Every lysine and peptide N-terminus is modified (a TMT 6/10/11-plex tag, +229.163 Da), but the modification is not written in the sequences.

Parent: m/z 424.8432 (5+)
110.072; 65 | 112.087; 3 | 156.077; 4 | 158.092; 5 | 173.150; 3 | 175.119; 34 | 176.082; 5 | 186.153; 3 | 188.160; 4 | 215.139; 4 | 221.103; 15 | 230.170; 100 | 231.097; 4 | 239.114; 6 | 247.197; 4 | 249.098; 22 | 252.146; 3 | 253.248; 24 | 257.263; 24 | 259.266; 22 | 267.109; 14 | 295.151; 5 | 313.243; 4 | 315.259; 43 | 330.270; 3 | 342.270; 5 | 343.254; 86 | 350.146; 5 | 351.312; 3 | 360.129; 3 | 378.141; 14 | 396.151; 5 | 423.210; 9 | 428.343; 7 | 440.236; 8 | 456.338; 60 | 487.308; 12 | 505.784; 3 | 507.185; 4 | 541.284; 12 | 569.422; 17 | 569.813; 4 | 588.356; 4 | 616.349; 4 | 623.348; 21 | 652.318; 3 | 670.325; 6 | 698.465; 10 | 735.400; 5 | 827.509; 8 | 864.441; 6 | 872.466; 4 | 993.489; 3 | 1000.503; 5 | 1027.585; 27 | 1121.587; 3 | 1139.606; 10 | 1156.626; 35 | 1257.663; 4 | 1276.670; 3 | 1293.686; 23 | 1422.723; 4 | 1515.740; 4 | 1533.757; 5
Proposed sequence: ILLEEHEKETQHR
Assignment confidence: confident, 99%
Mods: only the fixed ones; Matched intensity: 78%; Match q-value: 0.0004; Protein: Cupin type-1 domain-containing protein (KIW84_056028, A0A9D4X1R0); Residues: 196-208; Organism: Pisum sativum; Precursor neutral mass: 2119.180 Da; Order not shown by the fragments: Q11-H12
Annotation: 175.119 (y(1)); 440.236 (y(3)); 541.284 (y(4)); 670.325 (y(5)); 1027.585 (y(6)); 1156.626 (y(7)); 1293.686 (y(8)); 1422.723 (y(9)); 343.254 (b(1)); 456.338 (b(2)); 569.422 (b(3)); 698.465 (b(4)); 827.509 (b(5)); 158.092 (y(1)-NH3); 295.151 (y(2)-NH3); 423.210 (y(3)-NH3); 652.318 (y(5)-H2O); 505.784 (y(6)-NH3^2); 1139.606 (y(7)-NH3); 569.813 (y(7)-H2O^2); 1276.670 (y(8)-NH3); 1533.757 (y(10)-H2O); 315.259 (a(1)); 428.343 (a(2)); 231.097 (internal-ET); 239.114 (internal-EH-CO); 249.098 (internal-EH-H2O); 267.109 (internal-EH); 378.141 (internal-EEH-H2O); 396.151 (internal-EEH); 487.308 (internal-EK); 588.356 (internal-KET); 616.349 (internal-EKE); 110.072 (immonium H); 112.087 (immonium R-NH3); 230.170 (tag ion)

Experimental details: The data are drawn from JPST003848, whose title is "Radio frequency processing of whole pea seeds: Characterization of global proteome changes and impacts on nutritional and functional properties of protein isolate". The sample comes from Lathyrus oleraceus subsp. oleraceus. Protein isolate from pea seeds, TMT labelling, fractionation into 8 fractions per plex, LC-MS/MS on Q Exactive. Sample details: material: seed protein isolate. The proteins were cleaved with trypsin. Acquisition instrument: Q Exactive.